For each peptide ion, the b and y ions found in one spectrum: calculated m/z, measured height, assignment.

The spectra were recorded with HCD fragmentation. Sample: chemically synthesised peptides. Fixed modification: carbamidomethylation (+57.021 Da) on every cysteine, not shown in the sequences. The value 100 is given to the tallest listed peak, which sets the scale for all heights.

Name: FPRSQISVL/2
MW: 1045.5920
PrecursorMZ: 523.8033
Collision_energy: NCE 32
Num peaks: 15
132.102 35 y1
231.170 28 y2
245.128 1 b2
308.664 14 b5++
318.202 1 y3
365.206 6 b6++
401.230 4 b3
408.722 23 b7++
458.256 2 b8++
488.262 3 b4
616.320 52 b5
729.404 41 b6
816.436 100 b7
899.531 6 y8
915.505 40 b8

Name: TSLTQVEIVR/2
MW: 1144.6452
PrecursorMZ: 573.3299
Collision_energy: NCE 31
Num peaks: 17
175.119 10 y1
189.087 22 b2
274.187 7 y2
302.171 6 b3
372.224 3 y6++
387.271 11 y3
403.219 8 b4
422.748 6 y7++
479.290 2 y8++
516.314 35 y4
531.277 2 b5
615.382 54 y5
630.346 1 b6
743.441 55 y6
844.489 100 y7
957.573 29 y8
1044.605 5 y9

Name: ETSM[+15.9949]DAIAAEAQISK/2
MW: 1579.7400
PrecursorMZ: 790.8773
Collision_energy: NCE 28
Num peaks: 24
147.113 5 y1
231.098 3 b2
234.145 17 y2
318.130 2 b3
347.229 11 y3
465.165 2 b4
475.287 8 y4
546.325 18 y5
580.192 3 b5
632.316 1 y12++
651.229 8 b6
675.367 17 y6
675.832 3 y13++
746.404 35 y7
764.313 4 b7
817.441 100 y8
835.350 2 b8
906.387 1 b9
930.525 43 y9
1001.563 18 y10
1035.430 1 b10
1116.589 19 y11
1263.625 3 y12
1350.657 3 y13

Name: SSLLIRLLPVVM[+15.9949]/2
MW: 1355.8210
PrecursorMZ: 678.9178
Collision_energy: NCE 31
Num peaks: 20
166.053 70 y1
175.071 2 b2
265.122 82 y2
288.155 6 b3
364.190 2 y3
401.239 5 b4
448.800 3 b8++
461.243 89 y4
497.326 8 b9++
546.861 2 b10++
574.327 5 y5
670.425 7 b6
783.509 12 b7
843.512 6 y7
896.593 100 b8
956.596 7 y8
993.646 1 b9
1069.680 5 y9
1092.714 52 b10
1191.782 41 b11

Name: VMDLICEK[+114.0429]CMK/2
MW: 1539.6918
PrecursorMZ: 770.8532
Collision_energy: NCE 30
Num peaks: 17
147.113 7 y1
231.116 10 b2
278.153 6 y2
346.143 58 b3
438.184 13 y3
459.227 22 b4
485.201 3 y6++
541.743 5 y7++
598.285 5 y8++
655.799 10 y9++
680.322 17 y4
721.319 6 y10++
809.364 16 y5
969.395 100 y6
1082.479 47 y7
1195.563 11 y8
1310.590 36 y9

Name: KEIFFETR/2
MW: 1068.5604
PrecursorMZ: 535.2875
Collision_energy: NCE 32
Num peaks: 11
175.119 8 y1
258.145 9 b2
276.167 35 y2
371.229 9 b3
405.209 10 y3
518.297 3 b4
552.278 31 y4
699.346 73 y5
794.408 4 b6
812.430 100 y6
941.473 85 y7

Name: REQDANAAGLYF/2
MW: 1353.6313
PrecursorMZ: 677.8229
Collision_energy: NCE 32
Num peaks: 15
166.086 11 y1
329.150 45 y2
357.662 5 b6++
393.180 24 b7++
414.210 1 b3
428.699 9 b8++
457.210 6 b9++
529.237 12 b4
600.274 3 b5
714.317 14 b6
785.354 14 b7
856.391 14 b8
913.412 100 b9
1026.496 74 b10
1189.560 4 b11

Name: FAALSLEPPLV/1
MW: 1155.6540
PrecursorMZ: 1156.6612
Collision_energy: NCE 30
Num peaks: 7
219.113 2 b2
231.170 1 y2
290.150 7 b3
328.223 14 y3
425.276 100 y4
490.266 2 b5
603.350 2 b6

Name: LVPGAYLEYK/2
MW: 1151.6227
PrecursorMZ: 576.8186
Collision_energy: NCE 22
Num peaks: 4
213.160 7 b2
310.176 1 y2
470.742 100 y8++
940.477 14 y8

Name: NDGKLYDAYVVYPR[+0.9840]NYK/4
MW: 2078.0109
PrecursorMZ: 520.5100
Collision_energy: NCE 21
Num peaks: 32
147.113 1 y1
230.077 10 b2
310.176 23 y2
347.191 5 y8+++
401.545 13 y9+++
403.688 5 b7++
421.214 5 y6++
425.224 6 y10+++
439.206 6 b8++
463.566 1 y11+++
470.748 32 y7++
517.921 2 y12+++
520.282 100 y8++
528.278 1 b5
555.615 3 y13+++
570.272 4 b10++
598.314 1 y14+++
601.814 38 y9++
617.321 45 y15+++
637.332 13 y10++
655.663 29 y16+++
678.357 3 y5
691.341 1 b6
694.846 14 y11++
776.378 3 y12++
806.368 4 b7
828.407 2 b14++
832.920 7 y13++
841.420 3 y6
877.405 8 b8
940.489 1 y7
1040.468 3 b9

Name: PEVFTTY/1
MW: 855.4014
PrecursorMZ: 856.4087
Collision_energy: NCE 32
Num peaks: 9
182.081 3 y1
227.103 100 b2
283.129 15 y2
326.171 84 b3
384.177 2 y3
473.239 14 b4
531.245 2 y4
574.287 4 b5
675.335 2 b6